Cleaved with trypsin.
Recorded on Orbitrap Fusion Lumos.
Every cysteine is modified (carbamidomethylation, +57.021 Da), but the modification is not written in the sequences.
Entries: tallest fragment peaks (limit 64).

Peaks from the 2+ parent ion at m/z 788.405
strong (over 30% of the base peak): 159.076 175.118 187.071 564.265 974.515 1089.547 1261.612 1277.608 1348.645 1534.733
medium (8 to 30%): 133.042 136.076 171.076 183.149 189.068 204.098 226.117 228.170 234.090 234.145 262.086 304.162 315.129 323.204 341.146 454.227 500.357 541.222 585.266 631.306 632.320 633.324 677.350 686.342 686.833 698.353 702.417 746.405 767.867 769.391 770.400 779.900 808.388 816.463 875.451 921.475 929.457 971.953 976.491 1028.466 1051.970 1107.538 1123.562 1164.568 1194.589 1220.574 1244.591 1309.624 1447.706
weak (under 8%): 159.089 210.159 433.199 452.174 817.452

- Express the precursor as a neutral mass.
  First m/z − 1.00728, then × 2: 1574.795 Da.

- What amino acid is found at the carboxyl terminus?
  Arginine [R].

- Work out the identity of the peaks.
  {"175.12": "y1 +R", "304.16": "y2 +E", "433.20": "y3 +E", "633.32": "y5 +TV", "746.41": "y6 +L", "875.45": "y7 +E", "974.52": "y8 +V", "1089.55": "y9 +D", "1220.57": "y10 +M", "1277.61": "y11 +G", "1348.65": "y12 +A", "1447.71": "y13 +V", "228.17": "b2 +KV", "210.16": "b2-H2O", "585.27": "b6-NH3", "779.90": "precursor-NH3²⁺"}

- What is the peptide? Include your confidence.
  KVAGMDVELTVEER
Est. probability: 99%